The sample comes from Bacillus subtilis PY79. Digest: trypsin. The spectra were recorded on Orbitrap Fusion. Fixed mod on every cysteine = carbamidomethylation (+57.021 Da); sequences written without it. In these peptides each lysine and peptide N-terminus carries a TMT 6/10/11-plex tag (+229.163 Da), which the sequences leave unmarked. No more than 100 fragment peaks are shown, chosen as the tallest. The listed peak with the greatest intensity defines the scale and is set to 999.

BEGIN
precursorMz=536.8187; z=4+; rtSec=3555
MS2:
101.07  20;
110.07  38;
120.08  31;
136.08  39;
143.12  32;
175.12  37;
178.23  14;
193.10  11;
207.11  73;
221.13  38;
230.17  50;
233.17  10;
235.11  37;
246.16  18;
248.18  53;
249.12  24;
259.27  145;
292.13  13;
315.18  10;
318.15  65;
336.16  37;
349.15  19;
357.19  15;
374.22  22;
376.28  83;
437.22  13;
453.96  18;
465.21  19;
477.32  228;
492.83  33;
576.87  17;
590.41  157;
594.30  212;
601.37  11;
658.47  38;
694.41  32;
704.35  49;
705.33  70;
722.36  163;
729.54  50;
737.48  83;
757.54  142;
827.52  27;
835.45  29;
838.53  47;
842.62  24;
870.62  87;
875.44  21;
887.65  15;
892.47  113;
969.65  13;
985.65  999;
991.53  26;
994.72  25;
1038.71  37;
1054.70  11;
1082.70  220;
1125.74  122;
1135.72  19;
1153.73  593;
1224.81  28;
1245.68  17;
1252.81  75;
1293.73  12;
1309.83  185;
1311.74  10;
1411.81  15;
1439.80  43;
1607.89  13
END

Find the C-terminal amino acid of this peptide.
R, that is, arginine.

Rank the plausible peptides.
- KAVIDPAVGLQGYQAR (prob. 99%)

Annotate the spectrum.
ion	m/z
y1	175.12
y2	246.16
y3	374.22
y5	594.30
y6	722.36
y7	835.45
y8	892.47
y9	991.53
b2	658.47
b3	757.54
b4	870.62
b5	985.65
b6	1082.70
b7	1153.73
b8	1252.81
b9	1309.83
y3-NH3	357.19
y6-NH3	705.33
y8-NH3	875.44
b7-H2O	1135.72
a3	729.54
a4	842.62
a6	1054.70
a7	1125.74
a8	1224.81
int(YQ)	292.13
int(QGY)	349.15
immonium Q	101.07
immonium Y	136.08
tag ion	230.17

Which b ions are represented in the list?
b2, b3, b4, b5, b6, b7, b8 and b9.

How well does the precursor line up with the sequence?
The calculated value is m/z 536.8203, and the resulting error is -2.9 ppm.

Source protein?
Succinate--CoA ligase [ADP-forming] subunit beta (sucC, P80886), residues 146 to 161.

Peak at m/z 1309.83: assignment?
m/z 1309.83, ion b9, the first 9 residues (KAVIDPAVG), charge 1+.